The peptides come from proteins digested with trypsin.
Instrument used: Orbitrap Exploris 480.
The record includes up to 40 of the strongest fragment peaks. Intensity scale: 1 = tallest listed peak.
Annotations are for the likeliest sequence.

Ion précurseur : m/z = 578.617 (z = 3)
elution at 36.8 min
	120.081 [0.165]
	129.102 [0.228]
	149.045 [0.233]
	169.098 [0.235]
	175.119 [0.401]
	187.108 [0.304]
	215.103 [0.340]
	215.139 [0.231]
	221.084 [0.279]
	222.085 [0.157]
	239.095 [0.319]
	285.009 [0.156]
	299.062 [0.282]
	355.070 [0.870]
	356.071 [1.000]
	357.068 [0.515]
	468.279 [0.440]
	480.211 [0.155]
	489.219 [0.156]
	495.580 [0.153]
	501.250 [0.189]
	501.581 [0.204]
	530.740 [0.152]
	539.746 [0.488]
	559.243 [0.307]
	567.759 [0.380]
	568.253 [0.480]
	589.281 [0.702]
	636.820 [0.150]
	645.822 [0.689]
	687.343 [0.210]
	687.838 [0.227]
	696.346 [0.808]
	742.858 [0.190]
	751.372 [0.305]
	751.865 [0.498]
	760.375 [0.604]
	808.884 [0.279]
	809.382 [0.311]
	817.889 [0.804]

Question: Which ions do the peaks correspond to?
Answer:
- y1 +R, 175.119
- y3 +HR, 468.279
- y7^2, 489.219
- y8^2 +T, 539.746
- y9^2 +V, 589.281
- y10^2 +L, 645.822
- y11^2 +T, 696.346
- y12^2 +Q, 760.375
- y13^2 +D, 817.889
- b2 +VD, 215.103
- y8-H2O^2, 530.740
- y10-H2O^2, 636.820
- y11-H2O^2, 687.343
- y11-NH3^2, 687.838
- y12-H2O^2, 751.372
- y12-NH3^2, 751.865
- y13-H2O^2, 808.884
- y13-NH3^2, 809.382
- a2, 187.108
- TL internal, 215.139
- F immonium, 120.081

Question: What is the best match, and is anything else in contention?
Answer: VDQTLVTSFC[Carbamidomethyl]DHRR - 99%